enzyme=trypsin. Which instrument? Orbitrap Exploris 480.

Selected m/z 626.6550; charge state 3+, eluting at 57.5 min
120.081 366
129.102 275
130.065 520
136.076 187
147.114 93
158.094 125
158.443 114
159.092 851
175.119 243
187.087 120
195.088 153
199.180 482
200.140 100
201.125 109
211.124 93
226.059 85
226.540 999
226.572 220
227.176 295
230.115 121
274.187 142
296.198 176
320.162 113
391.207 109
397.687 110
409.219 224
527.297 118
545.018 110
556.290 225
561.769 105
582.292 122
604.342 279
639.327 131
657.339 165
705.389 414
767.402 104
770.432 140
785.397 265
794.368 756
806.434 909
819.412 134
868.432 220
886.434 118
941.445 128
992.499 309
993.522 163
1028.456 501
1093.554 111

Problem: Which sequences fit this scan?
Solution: {"HGLTFTQTWTTTNTLR": "99%"}

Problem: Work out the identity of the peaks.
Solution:
175.119  y(1)
604.342  y(5)
705.389  y(6)
806.434  y(7)
992.499  y(8)
1093.554  y(9)
195.088  b(2)
409.219  b(4)
556.290  b(5)
657.339  b(6)
785.397  b(7)
886.434  b(8)
158.094  y(1)-NH3
391.207  b(4)-H2O
639.327  b(6)-H2O
320.162  b(6)-H2O^2+
868.432  b(8)-H2O
230.115  internal TQ
120.081  imm(F)
159.092  imm(W)

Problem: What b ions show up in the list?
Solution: b2, b4, b5, b6, b7 and b8.

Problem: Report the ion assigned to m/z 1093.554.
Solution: m/z 1093.554 is identified as y(9), representing the last 9 residues (TWTTTNTLR), charge 1+.

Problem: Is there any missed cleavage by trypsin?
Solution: No missed cleavages.